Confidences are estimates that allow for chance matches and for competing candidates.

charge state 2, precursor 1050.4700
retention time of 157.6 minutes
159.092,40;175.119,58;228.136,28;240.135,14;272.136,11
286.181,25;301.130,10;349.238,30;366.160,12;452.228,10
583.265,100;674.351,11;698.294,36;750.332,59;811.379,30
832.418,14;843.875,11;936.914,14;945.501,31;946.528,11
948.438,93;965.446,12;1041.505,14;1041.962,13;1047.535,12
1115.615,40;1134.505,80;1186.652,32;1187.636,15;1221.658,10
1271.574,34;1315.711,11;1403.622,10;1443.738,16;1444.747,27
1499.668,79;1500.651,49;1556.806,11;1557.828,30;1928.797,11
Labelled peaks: 175.119 y_1 +R, 452.228 y_3 +YN, 583.265 y_4 +M, 698.294 y_5 +D, 811.379 y_6 +L, 948.438 y_7 +H, 1134.505 y_8 +W, 1271.574 y_9 +H, 1499.668 y_11 +PM, 750.332 y_11(2+), 228.136 b_2 +LN, 965.446 b_8, 272.136 y_2-17, 301.130 internal NW, 366.160 internal PMH, 159.092 W immonium
Best match: LNWGEPMHWHLDMYNR as its M+1 isotope
Conf.: 90%
Modified residues: none; Chemical formula: C95H131N27O24S2; Theoretical neutral mass: 2097.9302 Da; Bonds covered: 10 of 15; Order not fixed by the main ion series: L1-N2, W3-E5, P6-M7, Y14-N15

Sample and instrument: Species of origin: Homo sapiens. Sample details: material: colon mucosa biopsy (sigmoid); clinical group: ulcerative colitis (non-inflamed tissue); method: nanoLC C18, Q Exactive Plus, positive DDA, label-free. Proteolysis: trypsin. The spectra were recorded with HCD fragmentation.